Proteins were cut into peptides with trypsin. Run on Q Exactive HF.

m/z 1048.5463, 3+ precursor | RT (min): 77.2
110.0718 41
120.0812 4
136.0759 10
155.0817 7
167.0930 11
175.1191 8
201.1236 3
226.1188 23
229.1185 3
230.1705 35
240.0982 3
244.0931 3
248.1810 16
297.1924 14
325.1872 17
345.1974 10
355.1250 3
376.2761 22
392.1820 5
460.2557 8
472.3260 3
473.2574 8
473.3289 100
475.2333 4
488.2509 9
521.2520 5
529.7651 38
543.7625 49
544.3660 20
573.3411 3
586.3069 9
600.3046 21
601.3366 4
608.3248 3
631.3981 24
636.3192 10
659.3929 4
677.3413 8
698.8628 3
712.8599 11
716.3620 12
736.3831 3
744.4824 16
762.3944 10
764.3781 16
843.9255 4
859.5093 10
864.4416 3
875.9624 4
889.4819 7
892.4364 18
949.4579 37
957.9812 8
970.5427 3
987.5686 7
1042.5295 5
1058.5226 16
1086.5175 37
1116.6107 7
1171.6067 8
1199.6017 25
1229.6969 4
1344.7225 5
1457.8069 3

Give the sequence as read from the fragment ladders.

The neutral mass is 3142.617 Da for the 3+ precursor at m/z 1048.5463.

y ladder, read from the C-terminal end, beginning with water plus a proton (19.018):
y1 376.2761: +357.2583 = K(+229.16)
y2 473.3289: +97.0528 = P
y3 544.3660: +71.0371 = A
y4 631.3981: +87.0321 = S
y5 744.4824: +113.0843 = L/I
y6 859.5093: +115.0269 = D
y7 987.5686: +128.0593 = Q
y8 1116.6107: +129.0421 = E
y9 1229.6969: +113.0862 = L/I
y10 1344.7225: +115.0256 = D
y11 1457.8069: +113.0844 = L/I
From the final y ion to the full peptide (MH+): 1685.82 = a gap, left open

The b ladder begins at 1.007 (a proton) and is read from the N-terminus:
b1 345.1974: +344.1901 = D with the terminal +229.16
b2 473.2574: +128.0600 = Q
b3 636.3192: +163.0618 = Y
b4 764.3781: +128.0589 = Q
b5 892.4364: +128.0583 = Q
b6 949.4579: +57.0215 = G
b7 1086.5175: +137.0596 = H
b8 1199.6017: +113.0842 = L/I

Between the cleavages of b 1199.6017 and y 1457.8069, by the precursor mass: 487.22 = a gap, left open

Putting the steps together: (tmt)-DQYQQGHL[gap 487.22]LDLEQDLSAPK(tmt). This is not a full sequence. Mass does not tell L from I, so L stands for either.

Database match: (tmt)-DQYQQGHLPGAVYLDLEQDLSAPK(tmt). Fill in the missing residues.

PGAVY weighs 487.243, for the gap of 487.22.
Whole peptide: calculated 3142.634 Da, measured 3142.617.

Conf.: good, 90%
Interpreted peaks: y_1+ (376.2761), y_2+ (473.3289), y_3+ (544.3660), y_4+ (631.3981), y_5+ (744.4824), y_6+ (859.5093), y_7+ (987.5686), y_8+ (1116.6107), y_9+ (1229.6969), y_10+ (1344.7225), y_11+ (1457.8069), b_1+ (345.1974), b_2+ (473.2574), b_3+ (636.3192), b_4+ (764.3781), b_5+ (892.4364), b_6+ (949.4579), b_7+ (1086.5175), b_7++ (543.7625), b_8+ (1199.6017), b_8++ (600.3046), b_10++ (677.3413), b_11++ (712.8599), b_12++ (762.3944), b_13++ (843.9255), b_15++ (957.9812), y_7-NH3+ (970.5427), a_3+ (608.3248), a_4+ (736.3831), a_5+ (864.4416), a_7+ (1058.5226), a_8+ (1171.6067), int. PG (155.0817), int. LS (201.1236), int. PGA (226.1188), int. LD (229.1185), int. QD (244.0931), int. PGAV (325.1872), int. YLD (392.1820), int. PGAVY (488.2509), int. PGAVYL (601.3366), imm(H) (110.0718), imm(Y) (136.0759), cleaved tag (230.1705)